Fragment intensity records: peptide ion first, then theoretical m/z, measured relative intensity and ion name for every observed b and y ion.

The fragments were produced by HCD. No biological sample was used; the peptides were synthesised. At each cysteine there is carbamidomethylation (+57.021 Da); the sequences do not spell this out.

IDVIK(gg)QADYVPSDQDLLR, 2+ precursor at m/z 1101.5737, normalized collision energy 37
* (175.119, 21) (y1)
* (229.118, 24) (b2)
* (288.203, 4) (y2)
* (328.187, 30) (b3)
* (401.287, 31) (y3)
* (441.271, 3) (b4)
* (516.314, 4) (y4)
* (644.373, 45) (y5)
* (683.409, 3) (b5)
* (759.400, 2) (y6)
* (846.432, 6) (y7)
* (943.484, 100) (y8)
* (1042.553, 19) (y9)
* (1205.616, 37) (y10)
* (1320.643, 21) (y11)
* (1391.680, 31) (y12)
* (1519.739, 15) (y13)
* (1761.877, 6) (y14)

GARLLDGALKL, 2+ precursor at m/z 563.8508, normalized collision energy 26
* (132.102, 1) (y1)
* (260.197, 22) (y2)
* (285.167, 1) (b3)
* (373.281, 3) (y3)
* (377.714, 2) (b8++)
* (434.256, 1) (b9++)
* (498.303, 5) (b10++)
* (501.340, 12) (y5)
* (511.335, 2) (b5)
* (626.362, 21) (b6)
* (683.383, 3) (b7)
* (754.421, 29) (b8)
* (842.535, 1) (y8)
* (867.505, 100) (b9)
* (995.600, 3) (b10)

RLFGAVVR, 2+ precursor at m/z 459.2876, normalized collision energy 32
* (175.119, 100) (y1)
* (474.282, 30) (b4)
* (501.314, 20) (y5)
* (545.319, 40) (b5)
* (644.388, 80) (b6)
* (648.383, 50) (y6)
* (743.456, 30) (b7)
* (761.467, 50) (y7)

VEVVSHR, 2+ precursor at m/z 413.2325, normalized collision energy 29
* (175.119, 26) (y1)
* (229.118, 69) (b2)
* (249.643, 3) (y4++)
* (299.177, 7) (y5++)
* (312.178, 6) (y2)
* (328.187, 10) (b3)
* (363.698, 4) (y6++)
* (399.210, 40) (y3)
* (498.278, 57) (y4)
* (597.347, 100) (y5)
* (726.389, 41) (y6)

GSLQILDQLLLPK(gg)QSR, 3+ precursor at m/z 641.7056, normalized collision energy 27
* (145.061, 1) (b2)
* (175.119, 1) (y1)
* (258.145, 4) (b3)
* (262.151, 2) (y2)
* (365.204, 42) (y5++)
* (386.203, 10) (b4)
* (390.210, 3) (y3)
* (421.746, 22) (y6++)
* (478.288, 2) (y7++)
* (499.287, 7) (b5)
* (534.830, 2) (y8++)
* (598.859, 3) (y9++)
* (612.372, 3) (b6)
* (632.347, 3) (y4)
* (656.373, 8) (y10++)
* (712.915, 22) (y11++)
* (727.398, 1) (b7)
* (729.400, 100) (y5)
* (769.457, 21) (y12++)
* (833.486, 10) (y13++)
* (842.484, 32) (y6)
* (855.457, 4) (b8)
* (890.028, 1) (y14++)
* (955.568, 17) (y7)
* (968.541, 8) (b9)
* (1068.652, 5) (y8)
* (1081.625, 5) (b10)
* (1196.711, 1) (y9)
* (1311.738, 2) (y10)
* (1424.822, 1) (y11)